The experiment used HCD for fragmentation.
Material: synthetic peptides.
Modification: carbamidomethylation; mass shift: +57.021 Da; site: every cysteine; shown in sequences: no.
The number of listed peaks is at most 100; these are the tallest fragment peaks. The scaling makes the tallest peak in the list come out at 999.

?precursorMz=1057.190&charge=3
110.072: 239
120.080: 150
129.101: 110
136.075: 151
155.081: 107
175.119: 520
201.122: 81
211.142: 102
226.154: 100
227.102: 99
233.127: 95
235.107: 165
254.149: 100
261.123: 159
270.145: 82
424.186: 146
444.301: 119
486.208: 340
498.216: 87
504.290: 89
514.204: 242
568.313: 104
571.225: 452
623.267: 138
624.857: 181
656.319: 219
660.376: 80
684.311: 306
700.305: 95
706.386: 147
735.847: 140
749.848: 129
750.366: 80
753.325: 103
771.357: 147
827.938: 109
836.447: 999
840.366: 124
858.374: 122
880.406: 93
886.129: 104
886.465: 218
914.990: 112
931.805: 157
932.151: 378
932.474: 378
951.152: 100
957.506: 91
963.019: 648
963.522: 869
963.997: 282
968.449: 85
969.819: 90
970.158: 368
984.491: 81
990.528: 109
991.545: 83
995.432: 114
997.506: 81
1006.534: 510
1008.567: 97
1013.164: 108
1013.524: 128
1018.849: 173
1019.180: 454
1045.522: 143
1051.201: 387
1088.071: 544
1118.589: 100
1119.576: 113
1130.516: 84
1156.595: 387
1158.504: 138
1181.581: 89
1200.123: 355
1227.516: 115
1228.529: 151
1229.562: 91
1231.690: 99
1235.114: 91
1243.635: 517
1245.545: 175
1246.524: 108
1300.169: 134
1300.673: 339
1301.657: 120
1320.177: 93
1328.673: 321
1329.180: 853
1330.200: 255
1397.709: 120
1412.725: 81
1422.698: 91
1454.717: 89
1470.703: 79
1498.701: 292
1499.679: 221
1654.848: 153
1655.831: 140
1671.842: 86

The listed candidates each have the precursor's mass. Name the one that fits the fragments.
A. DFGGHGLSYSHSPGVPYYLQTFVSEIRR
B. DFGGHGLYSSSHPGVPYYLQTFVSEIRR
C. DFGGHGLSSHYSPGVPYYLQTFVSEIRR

C
How many b and y ions does each candidate match? 24 for A, 21 for B and 27 for C.

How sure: firm
Matched peaks: imm H (110.072); imm F (120.080); imm Y (136.075); internal PG (155.081); y1 (175.119); internal LS (201.122); internal PY-CO (233.127); a2 (235.107); internal PGV (254.149); internal PY (261.123); internal PYY (424.186); y3 (444.301); a5 (486.208); b10 2+ (498.216); y8 2+ (504.290); b5 (514.204); y9 2+ (568.313); b6 (571.225); b12 2+ (623.267); y10 2+ (624.857); a7 (656.319); y5 (660.376); b7 (684.311); b14 2+ (700.305); y11 2+ (706.386); b15 2+ (749.848); b8-H2O (753.325); y13-NH3 2+ (827.938); y13 2+ (836.447); b9-H2O (840.366); b9 (858.374); y16 2+ (963.019); y16 2+ isotope (963.522); y26 3+ (969.819); y8-NH3 (990.528); b10 (995.432); y17 2+ (1006.534); y27 3+ (1018.849); y27 3+ isotope (1019.180); y18 2+ (1088.071); y9-NH3 (1118.589); y19 2+ (1156.595); b11 (1158.504); y20 2+ (1200.123); b12-H2O (1227.516); b12-H2O isotope (1228.529); y10-NH3 (1231.690); y21-NH3 2+ (1235.114); y21 2+ (1243.635); b12 (1245.545); y22 2+ (1300.169); y22 2+ isotope (1300.673); y23-NH3 2+ (1320.177); y23 2+ (1328.673); y23 2+ isotope (1329.180); y13-NH3 (1654.848)